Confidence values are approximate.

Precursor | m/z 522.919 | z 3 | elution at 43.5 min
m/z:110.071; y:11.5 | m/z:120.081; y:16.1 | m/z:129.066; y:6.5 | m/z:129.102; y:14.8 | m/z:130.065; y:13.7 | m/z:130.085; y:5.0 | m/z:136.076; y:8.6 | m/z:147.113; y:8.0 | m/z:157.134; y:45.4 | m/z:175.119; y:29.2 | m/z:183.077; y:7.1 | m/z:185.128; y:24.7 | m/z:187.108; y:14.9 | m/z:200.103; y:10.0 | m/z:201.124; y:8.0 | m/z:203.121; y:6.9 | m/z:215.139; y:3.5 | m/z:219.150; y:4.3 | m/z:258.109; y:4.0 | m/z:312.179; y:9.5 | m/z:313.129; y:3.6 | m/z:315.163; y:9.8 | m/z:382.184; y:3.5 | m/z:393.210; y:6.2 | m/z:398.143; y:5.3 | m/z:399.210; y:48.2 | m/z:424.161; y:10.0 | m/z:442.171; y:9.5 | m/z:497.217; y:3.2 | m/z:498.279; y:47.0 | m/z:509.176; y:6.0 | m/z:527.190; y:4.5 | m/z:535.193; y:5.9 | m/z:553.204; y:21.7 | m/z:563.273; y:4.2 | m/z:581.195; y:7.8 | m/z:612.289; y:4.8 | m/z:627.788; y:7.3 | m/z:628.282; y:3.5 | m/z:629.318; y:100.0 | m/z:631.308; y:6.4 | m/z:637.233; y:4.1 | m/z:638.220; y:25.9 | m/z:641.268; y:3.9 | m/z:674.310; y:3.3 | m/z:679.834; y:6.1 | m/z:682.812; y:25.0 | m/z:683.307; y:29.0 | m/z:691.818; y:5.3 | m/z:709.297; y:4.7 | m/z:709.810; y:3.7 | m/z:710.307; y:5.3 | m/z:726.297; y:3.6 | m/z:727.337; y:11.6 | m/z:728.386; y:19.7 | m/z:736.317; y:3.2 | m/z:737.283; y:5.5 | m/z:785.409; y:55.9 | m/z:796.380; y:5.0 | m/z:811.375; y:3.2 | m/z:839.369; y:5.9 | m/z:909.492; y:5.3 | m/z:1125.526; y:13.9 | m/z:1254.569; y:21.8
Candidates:
#1 LAQEN(-17.03)GWGVMVSHR - moderate
Peak identities:
629.318 → y5
785.409 → y7
399.210 → y3
498.279 → y4
157.134 → a2
175.119 → y1
683.307 → y12-NH3^2
682.812 → y12-H2O^2
185.128 → b2
1254.569 → y11
728.386 → y6
187.108 → internal VS
1125.526 → y10
727.337 → y13^2
110.071 → imm. H
200.103 → internal AQ
315.163 → y5^2
312.179 → y2
627.788 → y11^2
393.210 → y7^2
839.369 → b8
398.143 → internal N(-17.03)GWG
691.818 → y12^2
612.289 → y5-NH3
258.109 → internal QE
382.184 → y3-NH3
811.375 → a8

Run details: The study covers Homo sapiens and Mus musculus. Sample conditions: strain: C57BL/6; material: cerebellum; genotype: Sacs knockout; extract: whole tissue lysate (8 M urea); method: Orbitrap Exploris 480. Enzyme: trypsin. The fragments were produced by HCD.